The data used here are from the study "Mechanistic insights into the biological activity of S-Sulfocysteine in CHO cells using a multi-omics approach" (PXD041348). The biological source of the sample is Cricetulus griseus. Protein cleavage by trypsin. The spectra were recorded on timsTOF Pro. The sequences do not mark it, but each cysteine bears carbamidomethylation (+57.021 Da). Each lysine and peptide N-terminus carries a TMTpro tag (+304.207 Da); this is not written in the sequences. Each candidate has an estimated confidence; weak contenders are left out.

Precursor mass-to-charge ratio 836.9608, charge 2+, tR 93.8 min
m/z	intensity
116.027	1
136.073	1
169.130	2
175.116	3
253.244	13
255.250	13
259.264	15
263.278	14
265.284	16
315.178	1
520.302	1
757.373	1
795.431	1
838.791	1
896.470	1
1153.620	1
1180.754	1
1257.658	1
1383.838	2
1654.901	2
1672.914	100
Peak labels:
* 175.116 = y1+
* 757.373 = y6+
* 1153.620 = y10+
* 520.302 = b2+
* 1672.914 = prec+
Call: SQPVSLPEELNR
Estimated confidence: strong
Also possible: none
Mods: only the fixed ones | Formula: C66[13C]7H122N18[15N]2O24 | Precursor error: -2.7 ppm | Matched intensity: 55% | Bond coverage: 3 of 11 | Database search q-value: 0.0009 | Observed mass: 1671.907 Da